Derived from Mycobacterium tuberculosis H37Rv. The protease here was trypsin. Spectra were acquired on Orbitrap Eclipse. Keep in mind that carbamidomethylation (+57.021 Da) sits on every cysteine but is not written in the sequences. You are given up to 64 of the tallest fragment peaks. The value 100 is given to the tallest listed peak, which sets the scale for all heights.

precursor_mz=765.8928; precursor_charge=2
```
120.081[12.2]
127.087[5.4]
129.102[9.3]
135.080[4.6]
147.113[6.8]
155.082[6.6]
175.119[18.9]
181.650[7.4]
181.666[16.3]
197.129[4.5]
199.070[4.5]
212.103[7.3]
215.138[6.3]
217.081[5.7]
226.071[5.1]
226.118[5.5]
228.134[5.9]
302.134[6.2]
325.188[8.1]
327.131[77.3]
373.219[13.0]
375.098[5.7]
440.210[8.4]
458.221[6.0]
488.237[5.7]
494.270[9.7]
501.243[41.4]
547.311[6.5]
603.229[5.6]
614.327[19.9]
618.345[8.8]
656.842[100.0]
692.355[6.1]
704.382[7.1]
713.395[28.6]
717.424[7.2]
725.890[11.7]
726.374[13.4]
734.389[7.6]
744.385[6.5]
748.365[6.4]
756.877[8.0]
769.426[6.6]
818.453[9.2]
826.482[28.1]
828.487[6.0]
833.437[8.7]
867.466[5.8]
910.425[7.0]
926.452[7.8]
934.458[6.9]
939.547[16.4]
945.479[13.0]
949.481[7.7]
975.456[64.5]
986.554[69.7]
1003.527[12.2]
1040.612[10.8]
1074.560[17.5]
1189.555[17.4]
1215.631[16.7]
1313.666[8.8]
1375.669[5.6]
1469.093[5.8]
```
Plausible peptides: {"FAPGGDPATVAADTLK": "99%"}
PTMs: none; Calculated mass: 1529.7726 Da; Error: -1.0 ppm; Matched intensity: 39%; Backbone bonds with an ion: 9 of 15; Protein match: Sulfur carrier protein FdhD (fdhD, P9WNF1); Protein positions: 135-150; Taxon: Mycobacterium tuberculosis; Measured neutral mass: 1529.771 Da; Order taken from the database: G4-D6, P7-A8, A12-L15
Peaks accounted for: 120.081 [F immonium]; 129.102 [y1-H2O]; 147.113 [y1]; 212.103 [internal PGG]; 226.118 [internal APG]; 327.131 [internal PGGD]; 547.311 [y5]; 618.345 [y6]; 656.842 [y14²⁺]; 692.355 [y15²⁺]; 717.424 [y7]; 756.877 [precursor-H2O²⁺]; 818.453 [y8]; 986.554 [y10]; 1215.631 [y13]
Probably co-isolated: ESCDTLIVIPNDR (2+), giving 175.119 [y1]; 217.081 [b2]; 501.243 [y4]; 614.327 [y5]; 713.395 [y6]; 826.482 [y7]; 1040.612 [y9]